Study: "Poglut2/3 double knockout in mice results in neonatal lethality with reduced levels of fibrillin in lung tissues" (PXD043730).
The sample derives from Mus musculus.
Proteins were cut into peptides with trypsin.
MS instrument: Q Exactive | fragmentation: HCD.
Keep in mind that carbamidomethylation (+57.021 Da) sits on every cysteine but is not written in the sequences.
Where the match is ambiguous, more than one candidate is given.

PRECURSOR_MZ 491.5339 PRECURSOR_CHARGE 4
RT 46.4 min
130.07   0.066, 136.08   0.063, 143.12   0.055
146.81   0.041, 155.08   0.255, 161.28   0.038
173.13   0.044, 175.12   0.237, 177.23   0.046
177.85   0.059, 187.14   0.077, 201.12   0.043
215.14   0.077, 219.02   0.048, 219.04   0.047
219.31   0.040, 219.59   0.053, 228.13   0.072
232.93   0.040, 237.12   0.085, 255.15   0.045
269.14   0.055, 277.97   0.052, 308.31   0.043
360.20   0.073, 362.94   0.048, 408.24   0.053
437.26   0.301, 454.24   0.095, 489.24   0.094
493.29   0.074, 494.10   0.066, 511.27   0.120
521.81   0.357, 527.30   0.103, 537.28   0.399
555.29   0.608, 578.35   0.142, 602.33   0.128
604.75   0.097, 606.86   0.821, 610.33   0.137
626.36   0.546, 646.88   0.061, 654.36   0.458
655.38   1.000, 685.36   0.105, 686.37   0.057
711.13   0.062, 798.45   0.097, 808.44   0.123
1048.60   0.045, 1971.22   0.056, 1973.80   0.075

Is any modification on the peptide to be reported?
The answer is no.

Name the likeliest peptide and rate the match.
{"RPEATVPGLGAVLEELRR": "99%"}

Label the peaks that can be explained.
{"175.12": "y1", "408.24": "y6²⁺", "493.29": "y8²⁺", "521.81": "y9²⁺", "578.35": "y10²⁺", "606.86": "y11²⁺", "655.38": "y12²⁺", "437.26": "y12³⁺", "454.24": "b4", "555.29": "b5", "654.36": "b6", "808.44": "b8", "685.36": "y5-NH3", "798.45": "y6-NH3", "646.88": "y12-NH3²⁺", "537.28": "b5-H2O", "269.14": "b5-H2O²⁺", "626.36": "a6", "155.08": "PG internal", "173.13": "TV-CO internal", "201.12": "TV internal", "228.13": "GLG internal"}